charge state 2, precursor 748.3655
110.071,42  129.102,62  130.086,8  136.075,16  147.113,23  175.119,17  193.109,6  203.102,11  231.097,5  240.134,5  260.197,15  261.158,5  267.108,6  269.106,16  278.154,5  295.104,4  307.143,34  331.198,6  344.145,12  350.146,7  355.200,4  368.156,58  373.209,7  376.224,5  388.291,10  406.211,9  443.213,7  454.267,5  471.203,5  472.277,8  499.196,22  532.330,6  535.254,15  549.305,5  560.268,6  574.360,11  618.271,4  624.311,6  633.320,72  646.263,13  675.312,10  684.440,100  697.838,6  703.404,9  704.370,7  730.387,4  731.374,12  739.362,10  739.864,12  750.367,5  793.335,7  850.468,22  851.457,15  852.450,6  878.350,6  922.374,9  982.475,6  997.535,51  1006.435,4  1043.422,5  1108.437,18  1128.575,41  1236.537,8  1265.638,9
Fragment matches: 110.071 [imm H], 129.102 [y1-H2O], 130.086 [y1-NH3], 147.113 [y1], 203.102 [a2], 231.097 [b2], 260.197 [y2], 267.108 [int EH], 269.106 [int HM], 350.146 [b3-H2O], 368.156 [b3], 388.291 [y3], 471.203 [a4], 499.196 [b4], 574.360 [y5], 618.271 [a5], 624.311 [y10-H2O++], 633.320 [y10++], 646.263 [b5], 675.312 [b11++], 697.838 [y11++], 703.404 [y6], 739.362 [p-H2O++], 739.864 [p-H2O++ iso1], 793.335 [b6], 850.468 [y7], 922.374 [b7], 997.535 [y8], 1108.437 [b9], 1128.575 [y9], 1236.537 [b10], 1265.638 [y10]
Best candidate: TEHMFFEGEKIK [confident, 99%]
Mods: none; Formula: C68H102N16O20S; Monoisotopic mass: 1494.7177 Da; Error: -0.8 ppm; Intensity explained: 63%; Backbone bonds with an ion: 10 of 11

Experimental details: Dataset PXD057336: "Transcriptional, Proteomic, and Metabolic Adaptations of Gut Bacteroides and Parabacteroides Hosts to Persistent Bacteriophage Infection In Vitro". The digesting enzyme was trypsin. Instrument: Orbitrap Exploris 480; fragmentation: HCD.